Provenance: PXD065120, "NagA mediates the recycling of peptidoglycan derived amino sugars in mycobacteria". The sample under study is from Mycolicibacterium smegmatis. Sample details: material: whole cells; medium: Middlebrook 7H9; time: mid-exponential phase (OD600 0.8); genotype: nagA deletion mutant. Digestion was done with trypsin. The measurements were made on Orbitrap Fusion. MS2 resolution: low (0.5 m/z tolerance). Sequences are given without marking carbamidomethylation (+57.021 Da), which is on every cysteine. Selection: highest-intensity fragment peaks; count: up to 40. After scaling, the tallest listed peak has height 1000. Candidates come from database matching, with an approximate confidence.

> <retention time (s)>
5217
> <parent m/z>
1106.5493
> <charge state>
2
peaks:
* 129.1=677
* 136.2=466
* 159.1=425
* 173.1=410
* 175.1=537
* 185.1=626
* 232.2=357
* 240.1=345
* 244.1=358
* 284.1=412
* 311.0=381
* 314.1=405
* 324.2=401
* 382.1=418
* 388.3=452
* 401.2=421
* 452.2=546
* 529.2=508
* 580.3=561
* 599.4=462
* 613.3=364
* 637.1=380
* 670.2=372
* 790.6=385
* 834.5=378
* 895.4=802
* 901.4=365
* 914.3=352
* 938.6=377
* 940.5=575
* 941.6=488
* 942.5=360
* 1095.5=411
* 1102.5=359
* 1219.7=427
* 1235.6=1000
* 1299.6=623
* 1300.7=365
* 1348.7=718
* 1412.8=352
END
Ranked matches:
  TGLEQTGILGM(ox)TVSEVQGYGR (99%)
Modified residues: oxidation on M11 | Chemical formula: C93H154N26O34S | Intensity explained: 36% | Bonds covered: 11 of 20 | Protein match: Nitrogen regulatory protein P-II (MSMEG_2426, A0QV28) | Stretches of unproven order: T1-G2, L3-E4, T6-I8, G10-M11, T12-V13, S14-V16, G18-Y19
Ions assigned: 136.2 = Imm-Y, 159.1 = b2, 175.1 = y1, 232.2 = y2, 244.1 = a3, 401.2 = b4, 452.2 = y4, 529.2 = b5, 580.3 = y5, 895.4 = y8, 1095.5 = y10, 1299.6 = y12, 1300.7 = y12 13C, 1412.8 = y13